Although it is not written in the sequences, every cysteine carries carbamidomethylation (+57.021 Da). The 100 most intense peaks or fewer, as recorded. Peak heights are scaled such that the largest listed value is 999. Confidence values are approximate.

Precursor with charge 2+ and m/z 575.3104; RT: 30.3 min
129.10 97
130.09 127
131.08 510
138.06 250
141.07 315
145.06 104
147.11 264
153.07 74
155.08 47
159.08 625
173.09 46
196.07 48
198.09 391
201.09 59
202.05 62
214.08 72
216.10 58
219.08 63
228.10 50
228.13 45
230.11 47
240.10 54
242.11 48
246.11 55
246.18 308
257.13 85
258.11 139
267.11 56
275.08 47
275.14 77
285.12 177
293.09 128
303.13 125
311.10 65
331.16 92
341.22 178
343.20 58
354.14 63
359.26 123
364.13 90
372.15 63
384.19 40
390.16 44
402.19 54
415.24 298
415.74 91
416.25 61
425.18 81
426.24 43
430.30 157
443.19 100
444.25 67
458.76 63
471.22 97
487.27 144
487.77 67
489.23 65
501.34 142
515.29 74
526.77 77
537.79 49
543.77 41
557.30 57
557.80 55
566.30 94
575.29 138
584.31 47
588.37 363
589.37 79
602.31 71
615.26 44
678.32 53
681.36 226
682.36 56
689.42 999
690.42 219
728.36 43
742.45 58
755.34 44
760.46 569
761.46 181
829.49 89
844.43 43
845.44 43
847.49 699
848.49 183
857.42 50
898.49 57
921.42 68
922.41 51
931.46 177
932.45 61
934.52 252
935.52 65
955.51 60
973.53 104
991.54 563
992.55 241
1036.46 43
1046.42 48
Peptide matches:
1. GTGSSATSAAIVK | near certain
Modified residues: none; Mass error: +2.2 ppm; Explained intensity: 71%; Bond coverage: 11 of 12; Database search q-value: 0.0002; Protein: Damage suppressor protein (Dsup, P0DOW4); Location: 40-52; Precursor neutral mass: 1148.606 Da; Residues the ladder does not order: G1-T2
Peak annotations: 147.11 y1+, 246.18 y2+, 359.26 y3+, 430.30 y4+, 501.34 y5+, 588.37 y6+, 689.42 y7+, 760.46 y8+, 847.49 y9+, 934.52 y10+, 991.54 y11+, 159.08 b2+, 216.10 b3+, 303.13 b4+, 390.16 b5+, 129.10 y1-H2O+, 130.09 y1-NH3+, 742.45 y8-H2O+, 829.49 y9-H2O+, 415.24 y9-H2O++, 458.76 y10-H2O++, 973.53 y11-H2O+, 487.27 y11-H2O++, 537.79 y12-H2O++, 141.07 b2-H2O+, 198.09 b3-H2O+, 285.12 b4-H2O+, 372.15 b5-H2O+, 443.19 b6-H2O+, 131.08 a2+, 275.14 a4+, 566.30 precursor-H2O++, 145.06 internal GS, 155.08 internal AT-H2O, 173.09 internal AT, 228.10 internal TGS-H2O, 230.11 internal SAA, 246.11 internal TGS, 331.16 internal ATSA, 343.20 internal SAAI, 415.74 y9-H2O++ M+1, 487.77 y11-H2O++ M+1, 589.37 y6+ M+1, 690.42 y7+ M+1, 761.46 y8+ M+1, 848.49 y9+ M+1, 935.52 y10+ M+1, 992.55 y11+ M+1

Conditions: Organisms in this study: Ramazzottius varieornatus and Hypsibius exemplaris. Conditions of this sample: material: storage cells; treatment: starved 48 h. The proteins underwent trypsin digestion. Fragmentation: HCD; instrument: Orbitrap Exploris 480.